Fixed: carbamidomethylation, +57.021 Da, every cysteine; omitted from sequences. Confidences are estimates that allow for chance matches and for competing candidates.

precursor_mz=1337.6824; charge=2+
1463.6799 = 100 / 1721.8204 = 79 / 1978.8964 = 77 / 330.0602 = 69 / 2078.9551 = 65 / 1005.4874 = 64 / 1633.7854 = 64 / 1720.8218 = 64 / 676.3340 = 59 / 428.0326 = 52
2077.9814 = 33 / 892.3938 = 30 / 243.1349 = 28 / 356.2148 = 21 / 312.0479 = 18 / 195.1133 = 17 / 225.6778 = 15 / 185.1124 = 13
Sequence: KLIELVEESGISELEISEGEESVR
Probability correct: 90%
Chemical formula: C114H192N28O45 | Backbone bonds with an ion: 8 of 23 | Residues the ladder does not order: K1-L5, G10-I11, S12-E15, S17-E18, G19-R24
Labelled peaks: 1463.6799: y13, 1721.8204: y16 isotope, 1978.8964: y18, 1005.4874: y9, 1633.7854: y15, 1720.8218: y16, 676.3340: y6, 2077.9814: y19, 892.3938: y8, 243.1349: internal IE, 356.2148: internal LIE

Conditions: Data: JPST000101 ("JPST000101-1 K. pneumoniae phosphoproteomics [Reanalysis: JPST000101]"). The sample material stems from Klebsiella pneumoniae. The protease here was trypsin. Source instrument: TripleTOF 5600.